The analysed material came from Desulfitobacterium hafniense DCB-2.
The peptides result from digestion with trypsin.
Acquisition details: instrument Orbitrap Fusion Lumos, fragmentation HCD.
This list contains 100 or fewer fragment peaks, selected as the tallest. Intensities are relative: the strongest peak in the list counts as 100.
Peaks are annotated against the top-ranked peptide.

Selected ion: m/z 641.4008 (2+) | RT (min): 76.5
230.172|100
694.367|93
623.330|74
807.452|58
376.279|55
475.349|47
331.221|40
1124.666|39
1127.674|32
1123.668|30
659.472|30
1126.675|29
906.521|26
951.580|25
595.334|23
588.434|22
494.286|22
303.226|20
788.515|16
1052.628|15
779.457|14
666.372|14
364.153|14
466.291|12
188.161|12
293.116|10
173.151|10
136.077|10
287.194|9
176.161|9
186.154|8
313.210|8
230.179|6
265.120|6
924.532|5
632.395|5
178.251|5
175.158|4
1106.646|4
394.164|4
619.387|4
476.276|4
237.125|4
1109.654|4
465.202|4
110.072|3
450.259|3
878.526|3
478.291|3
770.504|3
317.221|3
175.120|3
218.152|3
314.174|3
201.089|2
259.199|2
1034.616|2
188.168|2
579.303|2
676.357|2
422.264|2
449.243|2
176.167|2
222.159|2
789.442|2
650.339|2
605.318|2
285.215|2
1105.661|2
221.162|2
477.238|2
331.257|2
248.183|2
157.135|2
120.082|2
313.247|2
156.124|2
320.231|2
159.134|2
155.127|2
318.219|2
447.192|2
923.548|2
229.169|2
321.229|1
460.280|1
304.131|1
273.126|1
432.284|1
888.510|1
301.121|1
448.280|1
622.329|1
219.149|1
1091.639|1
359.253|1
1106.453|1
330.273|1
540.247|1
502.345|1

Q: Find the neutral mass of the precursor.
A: (m/z − 1.00728) × 2 = 1280.787 Da.

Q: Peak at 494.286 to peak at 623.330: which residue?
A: gap=129.044; residue=glutamate (E); residue mass=129.043

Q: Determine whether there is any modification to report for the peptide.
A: Reportable modification: yes; a TMT 6/10/11-plex tag on the N-terminus and a TMT 6/10/11-plex tag on K7.

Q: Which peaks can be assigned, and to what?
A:
m/z 376.279: y1+
m/z 475.349: y2+
m/z 588.434: y3+
m/z 659.472: y4+
m/z 788.515: y5+
m/z 951.580: y6+
m/z 331.221: b1+
m/z 494.286: b2+
m/z 623.330: b3+
m/z 694.367: b4+
m/z 807.452: b5+
m/z 906.521: b6+
m/z 359.253: y1-NH3+
m/z 770.504: y5-H2O+
m/z 476.276: b2-H2O+
m/z 605.318: b3-H2O+
m/z 676.357: b4-H2O+
m/z 789.442: b5-H2O+
m/z 888.510: b6-H2O+
m/z 303.226: a1+
m/z 466.291: a2+
m/z 595.334: a3+
m/z 666.372: a4+
m/z 779.457: a5+
m/z 878.526: a6+
m/z 632.395: precursor-H2O++
m/z 201.089: internal EA
m/z 265.120: internal YE-CO
m/z 293.116: internal YE
m/z 314.174: internal EAI
m/z 364.153: internal YEA
m/z 477.238: internal YEAI
m/z 136.077: Y immonium
m/z 230.172: intact tag

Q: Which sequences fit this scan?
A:
1. [TMT6plex]-TYEAIVK[TMT6plex], confident

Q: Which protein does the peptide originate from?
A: DNA-directed RNA polymerase subunit beta (rpoB, B8G1V8), residues 1011 to 1017.

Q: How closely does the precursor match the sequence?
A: Calc. m/z 641.3946, error +9.7 ppm.